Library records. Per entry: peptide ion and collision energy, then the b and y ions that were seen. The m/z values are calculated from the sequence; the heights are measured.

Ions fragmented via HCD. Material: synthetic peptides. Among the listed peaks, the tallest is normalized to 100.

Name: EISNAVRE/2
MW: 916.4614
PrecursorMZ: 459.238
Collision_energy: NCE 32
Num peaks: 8
148.060 2 y1
243.134 4 b2
304.162 21 y2
403.230 20 y3
474.267 33 y4
588.310 24 y5
675.342 100 y6
788.426 3 y7

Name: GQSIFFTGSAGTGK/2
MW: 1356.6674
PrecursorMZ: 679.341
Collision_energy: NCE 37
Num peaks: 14
147.113 7 y1
186.087 100 b2
204.134 28 y2
273.119 69 b3
305.182 24 y3
362.203 65 y4
433.241 44 y5
520.273 25 y6
577.294 63 y7
678.342 75 y8
825.410 61 y9
972.479 68 y10
1085.563 10 y11
1172.595 13 y12

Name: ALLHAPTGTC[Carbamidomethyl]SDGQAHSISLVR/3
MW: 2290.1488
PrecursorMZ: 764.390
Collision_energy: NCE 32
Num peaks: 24
175.119 30 y1
185.128 21 b2
274.187 6 y2
387.271 5 y3
406.243 11 y7^2+
435.271 40 b4
441.761 4 y8^2+
474.303 25 y4
506.309 54 b5
534.301 22 y10^2+
587.388 10 y5
635.331 9 y12^2+
674.420 44 y6
765.870 5 y14^2+
811.478 27 y7
844.905 16 y16^2+
882.516 20 y8
893.431 100 y17^2+
928.950 40 y18^2+
997.479 16 y19^2+
1067.596 22 y10
1182.623 7 y11
1269.655 16 y12
1429.685 9 y13

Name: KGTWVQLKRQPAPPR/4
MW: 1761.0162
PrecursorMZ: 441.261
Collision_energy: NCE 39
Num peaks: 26
175.119 70 y1
185.116 5 y3^2+
186.124 7 b2
237.129 3 b4^2+
269.161 6 y5^2+
272.172 27 y2
287.171 5 b3
366.557 1 b9^3+
369.224 100 y3
411.241 16 y7^2+
430.598 2 y11^3+
440.262 12 y4
471.282 2 b8^2+
473.251 20 b4
475.288 47 y8^2+
492.625 1 y12^3+
531.830 80 y9^2+
537.314 48 y5
545.314 4 y14^3+
549.333 4 b9^2+
572.319 10 b5
595.859 96 y10^2+
645.394 57 y11^2+
665.373 15 y6
700.378 1 b6
738.433 17 y12^2+

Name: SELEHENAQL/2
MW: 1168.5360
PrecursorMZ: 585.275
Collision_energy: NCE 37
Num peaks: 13
132.102 51 y1
217.082 100 b2
260.160 5 y2
330.166 11 b3
420.180 7 b7^2+
455.699 6 b8^2+
459.209 7 b4
596.267 40 b5
711.342 18 y6
725.310 66 b6
839.353 73 b7
910.390 54 b8
1038.449 7 b9

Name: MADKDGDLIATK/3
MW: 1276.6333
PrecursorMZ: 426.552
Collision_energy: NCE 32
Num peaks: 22
147.113 71 y1
203.085 12 b2
216.644 3 y4^2+
248.160 74 y2
318.112 3 b3
319.198 100 y3
367.145 3 b7^2+
432.282 40 y4
446.207 2 b4
480.772 34 y9^2+
538.285 24 y10^2+
545.366 21 y5
561.234 4 b5
573.804 32 y11^2+
618.255 3 b6
660.393 4 y6
717.414 31 y7
733.282 19 b7
832.441 57 y8
846.366 10 b8
960.536 6 y9
1075.563 1 y10

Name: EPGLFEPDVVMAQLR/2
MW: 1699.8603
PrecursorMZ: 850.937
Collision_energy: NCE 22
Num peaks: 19
175.119 2 y1
288.203 4 y2
397.208 5 b4
416.262 6 y3
487.299 7 y4
514.781 3 y9^2+
544.277 6 b5
579.303 2 y10^2+
618.339 9 y5
652.837 2 y11^2+
673.319 12 b6
717.408 9 y6
737.890 3 y13^2+
786.416 3 y14^2+
816.476 2 y7
931.503 2 y8
1028.556 100 y9
1157.598 35 y10
1304.667 19 y11